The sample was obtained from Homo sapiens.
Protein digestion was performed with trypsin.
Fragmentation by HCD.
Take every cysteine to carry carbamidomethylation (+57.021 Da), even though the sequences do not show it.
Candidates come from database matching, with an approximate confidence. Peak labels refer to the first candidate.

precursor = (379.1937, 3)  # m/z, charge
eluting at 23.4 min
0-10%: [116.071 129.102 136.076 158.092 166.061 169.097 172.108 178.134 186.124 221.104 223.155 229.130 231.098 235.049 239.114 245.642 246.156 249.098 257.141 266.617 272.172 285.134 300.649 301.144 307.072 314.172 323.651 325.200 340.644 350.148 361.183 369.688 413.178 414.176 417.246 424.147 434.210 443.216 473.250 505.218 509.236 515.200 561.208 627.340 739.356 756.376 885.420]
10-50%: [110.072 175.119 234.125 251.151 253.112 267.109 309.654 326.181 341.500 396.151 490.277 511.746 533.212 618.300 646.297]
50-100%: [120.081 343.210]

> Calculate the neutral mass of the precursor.
1134.559 Da, the result of (m/z minus 1.00728) times 3.

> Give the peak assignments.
{"H immonium": 110.072, "F immonium": 120.081, "y(1)-NH3": 158.092, "internal PA": 169.097, "y(3)(2+)": 172.108, "y(1)": 175.119, "a(2)": 223.155, "y(2)-NH3": 229.130, "internal HQ[Deamidated]-CO": 239.114, "y(4)(2+)": 245.642, "y(2)": 246.156, "b(2)": 251.151, "internal HF-CO": 257.141, "internal HQ[Deamidated]": 267.109, "internal HF": 285.134, "y(5)(2+)": 314.172, "b(5)(2+)": 323.651, "y(3)-H2O": 325.200, "y(3)-NH3": 326.181, "y(8)(3+)": 341.500, "y(3)": 343.210, "y(6)-H2O(2+)": 369.688, "internal HQ[Deamidated]E": 396.151, "internal EHF": 414.176, "y(7)-H2O(2+)": 434.210, "y(7)(2+)": 443.216, "y(4)-NH3": 473.250, "y(4)": 490.277, "b(4)": 509.236, "y(8)(2+)": 511.746, "internal HQ[Deamidated]EH": 533.212, "a(5)": 618.300, "y(5)": 627.340, "b(5)": 646.297, "y(6)-NH3": 739.356, "y(6)": 756.376, "y(7)": 885.420}

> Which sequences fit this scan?
LHQ[Deamidated]EHFPAR (prob. 99%)